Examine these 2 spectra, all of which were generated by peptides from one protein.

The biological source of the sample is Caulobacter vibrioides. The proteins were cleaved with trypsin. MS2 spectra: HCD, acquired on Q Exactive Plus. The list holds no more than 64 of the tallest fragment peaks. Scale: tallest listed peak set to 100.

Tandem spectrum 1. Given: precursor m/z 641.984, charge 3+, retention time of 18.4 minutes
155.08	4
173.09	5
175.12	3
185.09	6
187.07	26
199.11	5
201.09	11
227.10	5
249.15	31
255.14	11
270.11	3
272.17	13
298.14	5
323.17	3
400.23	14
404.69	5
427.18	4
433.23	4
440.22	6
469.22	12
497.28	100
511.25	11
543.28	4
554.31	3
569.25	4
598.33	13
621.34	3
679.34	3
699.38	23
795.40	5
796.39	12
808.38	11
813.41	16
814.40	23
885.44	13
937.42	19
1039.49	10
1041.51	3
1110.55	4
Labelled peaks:
175.12 y1 +R
272.17 y2 +P
400.23 y4 +GA
497.28 y5 +P
249.15 y5++
598.33 y6 +T
699.38 y7 +T
814.40 y8 +D
885.44 y9 +A
543.28 b5
813.41 b8 +VNG
255.14 y2-NH3
298.14 b3-NH3
199.11 b4-NH3++
795.40 b8-H2O
796.39 b8-NH3
511.25 b10-H2O++
155.08 int(GP)
173.09 int(EA-CO)
187.07 int(AD)
201.09 int(EA)
227.10 int(PE)
Possible peptides:
  KADVEVNGPEADTTPGAPR: confident, 99%

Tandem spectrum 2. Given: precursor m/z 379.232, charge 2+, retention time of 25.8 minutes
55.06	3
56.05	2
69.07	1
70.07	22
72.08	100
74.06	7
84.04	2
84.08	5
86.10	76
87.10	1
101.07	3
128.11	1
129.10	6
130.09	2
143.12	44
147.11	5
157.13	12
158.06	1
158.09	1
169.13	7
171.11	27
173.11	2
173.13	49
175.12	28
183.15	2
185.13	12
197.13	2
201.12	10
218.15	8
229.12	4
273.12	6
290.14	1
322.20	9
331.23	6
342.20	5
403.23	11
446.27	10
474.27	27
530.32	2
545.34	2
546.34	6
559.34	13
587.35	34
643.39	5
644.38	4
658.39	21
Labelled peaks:
175.12 y1 +R
290.14 y2 +D
403.23 y3 +L
474.27 y4 +A
587.35 y5 +L
658.39 y6 +A
171.11 b2 +VA
158.09 y1-NH3
273.12 y2-NH3
143.12 a2
157.13 int(AL-CO)
185.13 int(AL)
201.12 int(LD-CO)
229.12 int(LD)
72.08 immonium V
86.10 immonium L/I
Possible peptides:
  VALALDR: confident, 99%

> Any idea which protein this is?
Localization factor PodJL (podJ, B8GXA0).

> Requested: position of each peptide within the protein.
VALALDR (86-92), KADVEVNGPEADTTPGAPR (682-700).

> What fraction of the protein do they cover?
The covered part amounts to 26 of 974 residues (3%).